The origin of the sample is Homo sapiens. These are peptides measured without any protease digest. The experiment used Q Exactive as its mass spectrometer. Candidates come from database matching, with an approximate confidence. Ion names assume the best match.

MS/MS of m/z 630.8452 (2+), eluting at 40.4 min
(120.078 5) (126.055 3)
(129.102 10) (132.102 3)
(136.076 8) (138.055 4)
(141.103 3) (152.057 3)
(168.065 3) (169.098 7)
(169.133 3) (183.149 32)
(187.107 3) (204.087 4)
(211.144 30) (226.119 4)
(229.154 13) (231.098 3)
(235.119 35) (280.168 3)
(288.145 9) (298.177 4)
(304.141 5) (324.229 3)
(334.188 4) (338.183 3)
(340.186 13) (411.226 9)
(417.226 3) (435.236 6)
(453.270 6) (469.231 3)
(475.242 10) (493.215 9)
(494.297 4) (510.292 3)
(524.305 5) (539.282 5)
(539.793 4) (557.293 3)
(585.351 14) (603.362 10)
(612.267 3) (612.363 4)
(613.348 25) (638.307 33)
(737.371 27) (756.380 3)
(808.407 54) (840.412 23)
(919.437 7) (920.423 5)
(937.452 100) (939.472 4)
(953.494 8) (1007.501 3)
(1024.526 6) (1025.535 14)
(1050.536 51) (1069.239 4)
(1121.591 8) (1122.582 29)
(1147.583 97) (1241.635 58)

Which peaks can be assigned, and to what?
338.18	y(2) +RY
475.24	y(3) +H
638.31	y(4) +Y
737.37	y(5) +V
808.41	y(6) +A
937.45	y(7) +E
469.23	y(7)^2
1050.54	y(8) +I
1147.58	y(9) +P
211.14	b(2) +LP
324.23	b(3) +I
453.27	b(4) +E
524.31	b(5) +A
919.44	y(7)-18
920.42	y(7)-17
183.15	a(2)
340.19	PIE internal
411.23	PIEA internal
510.29	PIEAV internal
136.08	imm Y

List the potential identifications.
LPIEAVYHRY, confident

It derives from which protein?
HAUS augmin-like complex subunit 2 (HAUS2, Q9NVX0), residues 122 to 131.

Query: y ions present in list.
y2, y3, y4, y5, y6, y7, y8 and y9.